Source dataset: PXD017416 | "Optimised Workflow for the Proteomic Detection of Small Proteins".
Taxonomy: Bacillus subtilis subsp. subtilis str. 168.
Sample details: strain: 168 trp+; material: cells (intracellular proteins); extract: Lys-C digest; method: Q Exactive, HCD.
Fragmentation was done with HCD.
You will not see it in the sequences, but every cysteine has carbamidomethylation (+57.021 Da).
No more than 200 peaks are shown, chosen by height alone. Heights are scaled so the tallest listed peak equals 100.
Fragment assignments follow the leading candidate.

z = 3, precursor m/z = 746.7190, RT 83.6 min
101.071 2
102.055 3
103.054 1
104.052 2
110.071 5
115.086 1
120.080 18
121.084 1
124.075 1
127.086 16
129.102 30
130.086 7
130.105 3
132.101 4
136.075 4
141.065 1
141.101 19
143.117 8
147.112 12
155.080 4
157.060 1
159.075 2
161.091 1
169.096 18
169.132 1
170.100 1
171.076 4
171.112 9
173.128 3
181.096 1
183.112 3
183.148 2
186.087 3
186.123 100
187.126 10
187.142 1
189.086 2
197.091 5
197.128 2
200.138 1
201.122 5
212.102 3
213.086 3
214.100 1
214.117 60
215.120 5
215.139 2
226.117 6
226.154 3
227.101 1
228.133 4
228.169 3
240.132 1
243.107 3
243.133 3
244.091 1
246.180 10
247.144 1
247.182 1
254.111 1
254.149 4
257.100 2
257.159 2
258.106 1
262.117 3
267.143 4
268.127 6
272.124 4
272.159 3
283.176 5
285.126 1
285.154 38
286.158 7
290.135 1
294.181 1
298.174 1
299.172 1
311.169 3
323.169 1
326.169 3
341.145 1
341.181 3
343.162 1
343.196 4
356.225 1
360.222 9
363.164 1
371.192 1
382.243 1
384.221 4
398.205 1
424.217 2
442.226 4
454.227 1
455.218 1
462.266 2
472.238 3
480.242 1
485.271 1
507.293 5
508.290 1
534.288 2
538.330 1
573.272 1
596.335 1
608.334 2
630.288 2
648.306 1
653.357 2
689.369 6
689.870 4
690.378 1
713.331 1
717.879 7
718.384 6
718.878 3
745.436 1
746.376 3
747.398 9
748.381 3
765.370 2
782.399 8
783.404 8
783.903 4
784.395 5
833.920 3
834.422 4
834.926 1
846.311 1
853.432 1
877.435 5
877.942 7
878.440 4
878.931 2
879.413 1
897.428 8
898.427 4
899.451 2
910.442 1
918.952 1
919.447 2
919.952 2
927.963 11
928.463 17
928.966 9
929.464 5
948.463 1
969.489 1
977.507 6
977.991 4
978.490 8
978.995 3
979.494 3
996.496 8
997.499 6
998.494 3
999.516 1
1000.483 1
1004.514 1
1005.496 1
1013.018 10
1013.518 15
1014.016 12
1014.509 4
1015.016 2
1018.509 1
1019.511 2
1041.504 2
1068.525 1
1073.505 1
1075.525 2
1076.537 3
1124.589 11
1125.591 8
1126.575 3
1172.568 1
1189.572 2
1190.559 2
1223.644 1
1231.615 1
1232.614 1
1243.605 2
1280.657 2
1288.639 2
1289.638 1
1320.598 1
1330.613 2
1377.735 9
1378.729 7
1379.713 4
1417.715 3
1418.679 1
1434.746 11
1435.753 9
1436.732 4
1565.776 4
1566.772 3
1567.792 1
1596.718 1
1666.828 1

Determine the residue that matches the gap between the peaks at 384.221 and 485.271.
Taking the difference yields 101.050, in agreement with threonine (T), residue mass 101.048.

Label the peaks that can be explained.
147.11  y1
246.18  y2
360.22  y3
507.29  y4
254.15  y4^2
608.33  y5
782.40  y7
897.43  y8
996.50  y9
1124.59  y10
1223.64  y11
1377.74  y13
689.37  y13^2
1434.75  y14
717.88  y14^2
1565.78  y15
1666.83  y16
833.92  y16^2
877.44  y17^2
927.96  y18^2
977.51  y19^2
1013.02  y20^2
214.12  b2
285.15  b3
384.22  b4
485.27  b5
129.10  y1-H2O
130.09  y1-NH3
228.17  y2-H2O
343.20  y3-NH3
765.37  y7-NH3
879.41  y8-H2O
978.49  y9-H2O
1417.72  y14-NH3
918.95  y18-H2O^2
919.45  y18-NH3^2
1004.51  y20-NH3^2
197.09  b2-NH3
267.14  b3-H2O
268.13  b3-NH3
186.12  a2
257.16  a3
356.23  a4
127.09  int. GP-CO
143.12  int. VA-CO
155.08  int. GP
161.09  int. TS-CO
171.08  int. TS-H2O
171.11  int. VA
173.13  int. VT-CO
183.11  int. VT-H2O
189.09  int. TS
201.12  int. VT
212.10  int. GPG
262.12  int. FN
272.12  int. TST-H2O
272.16  int. AVT
290.14  int. TST
311.17  int. GPGV
363.16  int. TFN
382.24  int. PGVK
596.34  int. PGVKVD
104.05  imm M
120.08  imm F
121.08  imm F M+1
130.11  y1-H2O M+1
187.13  a2 M+1
215.12  b2 M+1
247.18  y2 M+1
286.16  b3 M+1
689.87  y13^2 M+1
690.38  y13^2 M+2
718.38  y14^2 M+1
783.40  y7 M+1
834.42  y16^2 M+1
834.93  y16^2 M+2
877.94  y17^2 M+1
878.44  y17^2 M+2
898.43  y8 M+1
919.95  y18-NH3^2 M+1
928.46  y18^2 M+1
928.97  y18^2 M+2
929.46  y18^2 M+3
979.49  y9-H2O M+1
997.50  y9 M+1
998.49  y9 M+2
1013.52  y20^2 M+1
1014.02  y20^2 M+2
1014.51  y20^2 M+3
1125.59  y10 M+1
1378.73  y13 M+1
1435.75  y14 M+1
1566.77  y15 M+1

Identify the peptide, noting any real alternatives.
NVAVTSTMGPGVKVDSSTFNVK (prob. 99%)

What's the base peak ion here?
The peak at m/z 186.123 is the ion a2, which here means the first 2 residues (NV), charge 1+, minus CO.

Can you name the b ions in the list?
b2, b3, b4 and b5.

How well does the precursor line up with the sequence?
Using the theoretical m/z of 746.7193, one obtains an error of -0.5 ppm.